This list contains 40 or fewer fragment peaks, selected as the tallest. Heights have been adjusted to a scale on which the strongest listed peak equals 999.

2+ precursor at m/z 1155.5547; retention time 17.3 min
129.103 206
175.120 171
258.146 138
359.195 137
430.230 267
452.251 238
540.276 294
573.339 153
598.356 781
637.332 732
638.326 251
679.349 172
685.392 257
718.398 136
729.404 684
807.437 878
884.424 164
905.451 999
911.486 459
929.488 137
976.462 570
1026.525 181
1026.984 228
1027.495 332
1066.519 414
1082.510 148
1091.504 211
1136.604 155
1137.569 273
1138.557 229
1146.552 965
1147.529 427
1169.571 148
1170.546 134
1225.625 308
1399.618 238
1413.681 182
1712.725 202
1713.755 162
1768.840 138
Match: EKTPSPKEEDEEPESPPEKK (prob. 90%)
Formula: C98H156N24O40
Precursor mass error: +1.6 ppm
From protein: Nuclear ubiquitous casein and cyclin-dependent kinase substrate 1 (NUCKS1, Q9H1E3)
Location: 200-219
Protein's organism: Homo sapiens
Precursor neutral mass: 2309.095 Da
Residues the ladder does not order: E1-K2, P4-S5, P6-E9, P13-E14, P16-K19
Peak labels:
129.103 206 y1-H2O+
175.120 171 unassigned
258.146 138 b2+
359.195 137 b3+
430.230 267 unassigned
452.251 238 int PPEK
540.276 294 unassigned
573.339 153 unassigned
598.356 781 y5+
637.332 732 unassigned
638.326 251 unassigned
679.349 172 unassigned
685.392 257 y6+
718.398 136 unassigned
729.404 684 unassigned
807.437 878 unassigned
884.424 164 y15++
905.451 999 unassigned
911.486 459 y8+
929.488 137 unassigned
976.462 570 y17++
1026.525 181 b9+
1026.984 228 y18++
1027.495 332 y18++ M+1
1066.519 414 unassigned
1082.510 148 b19++
1091.504 211 unassigned
1136.604 155 unassigned
1137.569 273 unassigned
1138.557 229 unassigned
1146.552 965 p-H2O++
1147.529 427 unassigned
1169.571 148 y10+
1170.546 134 unassigned
1225.625 308 unassigned
1399.618 238 b12+
1413.681 182 unassigned
1712.725 202 b15+
1713.755 162 unassigned
1768.840 138 unassigned

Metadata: Organism(s): Homo sapiens. Conditions of this sample: material: liver tissue; method: LC-MS/MS, Q Exactive HF. The protease used was trypsin. Peptide fragmentation: HCD.